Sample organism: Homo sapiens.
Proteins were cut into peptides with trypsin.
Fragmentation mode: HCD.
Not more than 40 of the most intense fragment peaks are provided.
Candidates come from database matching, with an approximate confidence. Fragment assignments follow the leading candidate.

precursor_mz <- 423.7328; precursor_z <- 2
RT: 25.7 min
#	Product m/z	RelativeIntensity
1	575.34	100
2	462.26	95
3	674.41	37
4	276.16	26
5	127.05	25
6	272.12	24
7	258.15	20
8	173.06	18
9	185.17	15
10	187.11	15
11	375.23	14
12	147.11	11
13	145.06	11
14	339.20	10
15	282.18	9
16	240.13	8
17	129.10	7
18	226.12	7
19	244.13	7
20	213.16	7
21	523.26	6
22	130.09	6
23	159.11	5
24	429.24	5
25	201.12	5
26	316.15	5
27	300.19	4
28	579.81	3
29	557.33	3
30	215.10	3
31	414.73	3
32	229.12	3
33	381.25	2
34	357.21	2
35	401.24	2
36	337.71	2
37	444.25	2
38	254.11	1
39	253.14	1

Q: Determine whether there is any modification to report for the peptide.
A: No reportable modification.

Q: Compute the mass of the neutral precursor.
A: The value is 845.451 Da, the product of (m/z − 1.00728) and 2.

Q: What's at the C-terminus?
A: K, lysine.

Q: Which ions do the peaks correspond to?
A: y5 (575.34) | y4 (462.26) | y6 (674.41) | y2 (276.16) | b3 (272.12) | y2-H2O (258.15) | b2 (173.06) | internal VI-CO (185.17) | internal SV (187.11) | y3 (375.23) | y1 (147.11) | a2 (145.06) | internal VIS-H2O (282.18) | y1-H2O (129.10) | a3 (244.13) | internal VI (213.16) | y1-NH3 (130.09) | internal SV-CO (159.11) | internal ISVE (429.24) | internal IS (201.12) | internal SVE (316.15) | internal VIS (300.19) | y5-H2O (557.33) | internal DV (215.10) | precursor-H2O(2+) (414.73) | internal VE (229.12) | y3-H2O (357.21) | y6(2+) (337.71) | y4-H2O (444.25) | b3-H2O (254.11)

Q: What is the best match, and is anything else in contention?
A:
- GDVISVEK | 0.99